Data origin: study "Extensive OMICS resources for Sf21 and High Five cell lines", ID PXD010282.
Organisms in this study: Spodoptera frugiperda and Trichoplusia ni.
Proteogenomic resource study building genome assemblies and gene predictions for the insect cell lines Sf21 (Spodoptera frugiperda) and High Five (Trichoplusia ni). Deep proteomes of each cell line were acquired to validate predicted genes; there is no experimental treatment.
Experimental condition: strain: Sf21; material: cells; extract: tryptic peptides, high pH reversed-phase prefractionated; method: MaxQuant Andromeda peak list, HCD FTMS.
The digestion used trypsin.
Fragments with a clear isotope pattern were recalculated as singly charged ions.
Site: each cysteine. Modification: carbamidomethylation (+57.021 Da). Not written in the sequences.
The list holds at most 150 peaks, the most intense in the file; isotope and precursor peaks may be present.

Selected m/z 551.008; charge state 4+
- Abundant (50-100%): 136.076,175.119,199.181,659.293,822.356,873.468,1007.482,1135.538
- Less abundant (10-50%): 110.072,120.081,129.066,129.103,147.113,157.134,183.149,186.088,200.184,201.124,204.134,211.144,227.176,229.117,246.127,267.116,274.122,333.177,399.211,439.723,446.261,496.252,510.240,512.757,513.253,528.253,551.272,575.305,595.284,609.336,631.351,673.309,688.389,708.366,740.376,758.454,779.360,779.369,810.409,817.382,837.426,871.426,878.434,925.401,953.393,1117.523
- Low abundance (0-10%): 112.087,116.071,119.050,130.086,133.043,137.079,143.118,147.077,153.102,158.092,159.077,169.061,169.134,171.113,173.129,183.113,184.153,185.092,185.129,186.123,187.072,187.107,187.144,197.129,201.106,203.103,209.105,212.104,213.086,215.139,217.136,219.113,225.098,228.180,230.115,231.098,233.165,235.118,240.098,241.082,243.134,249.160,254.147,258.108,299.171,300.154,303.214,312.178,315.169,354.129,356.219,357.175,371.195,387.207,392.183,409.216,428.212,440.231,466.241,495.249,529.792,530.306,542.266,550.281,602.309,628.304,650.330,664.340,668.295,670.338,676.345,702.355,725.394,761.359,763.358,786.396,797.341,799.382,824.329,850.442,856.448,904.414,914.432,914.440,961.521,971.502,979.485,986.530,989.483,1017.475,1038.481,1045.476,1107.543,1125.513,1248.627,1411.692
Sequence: PISNHTEVEQLMYMESHR
Estimated confidence: high, 99%
Runners-up: -
Theoretical neutral mass: 2200.0041 Da
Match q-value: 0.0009
Annotated peaks:
ion	m/z
y(1)	175.119
y(2)	312.178
y(3)	399.211
y(4)	528.253
y(5)	659.293
y(6)	822.356
y(7)	953.393
b(2)	211.144
b(6)	650.330
b(7)	779.369
b(8)	878.434
b(8)²⁺	439.723
b(9)	1007.482
b(10)	1135.538
b(11)	1248.627
y(1)-NH3	158.092
y(4)-H2O	510.240
b(7)-H2O	761.359
b(10)-H2O	1117.523
b(13)-NH3²⁺	763.358
a(2)	183.149
a(8)	850.442
a(9)	979.485
a(10)	1107.543
internal ISN	315.169
internal VEQ	357.175
internal EQL	371.195
immonium H	110.072
immonium R-NH3	112.087
immonium Y	136.076
immonium Y 13C	137.079
a(2) 13C	184.153